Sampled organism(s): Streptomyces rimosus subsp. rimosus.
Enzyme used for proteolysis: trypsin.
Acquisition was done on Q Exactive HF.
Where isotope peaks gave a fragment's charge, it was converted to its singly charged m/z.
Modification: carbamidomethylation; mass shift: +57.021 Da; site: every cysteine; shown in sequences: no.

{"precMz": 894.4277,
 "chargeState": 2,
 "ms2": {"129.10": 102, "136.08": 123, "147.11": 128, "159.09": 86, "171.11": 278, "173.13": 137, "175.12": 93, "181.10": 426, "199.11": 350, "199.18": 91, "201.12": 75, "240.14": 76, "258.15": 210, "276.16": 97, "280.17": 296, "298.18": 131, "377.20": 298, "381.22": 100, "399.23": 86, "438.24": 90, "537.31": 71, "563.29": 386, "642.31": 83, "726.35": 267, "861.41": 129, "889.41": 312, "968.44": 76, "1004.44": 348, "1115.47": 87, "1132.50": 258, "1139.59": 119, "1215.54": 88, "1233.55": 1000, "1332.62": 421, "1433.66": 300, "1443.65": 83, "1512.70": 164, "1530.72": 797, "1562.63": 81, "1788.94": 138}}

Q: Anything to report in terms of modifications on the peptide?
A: No, there is none to report.

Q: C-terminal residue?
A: The residue is lysine (K).

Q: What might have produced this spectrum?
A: SGLPTVTQDYYWTEK (0.99)

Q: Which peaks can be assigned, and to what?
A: {"147.11": "y1", "276.16": "y2", "377.20": "y3", "563.29": "y4", "726.35": "y5", "889.41": "y6", "1004.44": "y7", "1132.50": "y8", "1233.55": "y9", "1332.62": "y10", "1433.66": "y11", "1530.72": "y12", "258.15": "b3", "1512.70": "b13", "129.10": "y1-H2O", "1115.47": "y8-NH3", "1215.54": "y9-H2O", "240.14": "b3-H2O", "438.24": "b5-H2O", "537.31": "b6-H2O", "171.11": "internal-GL", "173.13": "internal-TV-CO", "181.10": "internal-PT-H2O", "199.11": "internal-PT", "201.12": "internal-TV", "280.17": "internal-PTV-H2O", "298.18": "internal-PTV", "399.23": "internal-PTVT", "642.31": "internal-PTVTQD", "136.08": "immonium Y", "159.09": "immonium W"}

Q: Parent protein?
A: Isoaspartyl peptidase (iaaA, A0ABY3YVU0), residues 188 to 202.

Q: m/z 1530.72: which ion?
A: m/z 1530.72 represents y12, namely the last 12 residues (PTVTQDYYWTEK), charge 1+.

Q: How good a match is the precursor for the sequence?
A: The error is -0.3 ppm relative to the theoretical m/z of 894.4280.

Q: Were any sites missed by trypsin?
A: Zero.